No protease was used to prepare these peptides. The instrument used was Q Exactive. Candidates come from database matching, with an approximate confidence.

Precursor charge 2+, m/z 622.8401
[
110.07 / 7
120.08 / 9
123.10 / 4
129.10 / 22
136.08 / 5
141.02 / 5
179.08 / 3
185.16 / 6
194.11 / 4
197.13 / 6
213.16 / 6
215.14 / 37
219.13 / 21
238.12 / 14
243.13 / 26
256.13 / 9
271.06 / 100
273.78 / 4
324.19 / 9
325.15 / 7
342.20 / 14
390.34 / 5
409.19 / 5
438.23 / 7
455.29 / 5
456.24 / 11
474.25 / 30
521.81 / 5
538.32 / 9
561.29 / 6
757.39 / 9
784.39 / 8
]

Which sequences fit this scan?
EIVLTQSPGTLS - 99%

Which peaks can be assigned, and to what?
m/z 185.16: int(IV-CO)
m/z 213.16: int(IV)
m/z 215.14: a2
m/z 219.13: y2
m/z 238.12: int(PGT-H2O)
m/z 243.13: b2
m/z 256.13: int(PGT)
m/z 324.19: b3-H2O
m/z 342.20: b3
m/z 455.29: b4
m/z 456.24: y5-H2O
m/z 474.25: y5
m/z 538.32: b5-H2O
m/z 561.29: y6

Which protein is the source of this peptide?
Immunoglobulin kappa variable 3-20 (IGKV3-20, P01619), residues 21 to 32.

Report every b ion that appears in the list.
b2, b3 and b4.

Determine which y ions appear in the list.
y2, y5 and y6.

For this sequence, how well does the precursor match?
Expected m/z 622.8403; deviation -0.3 ppm.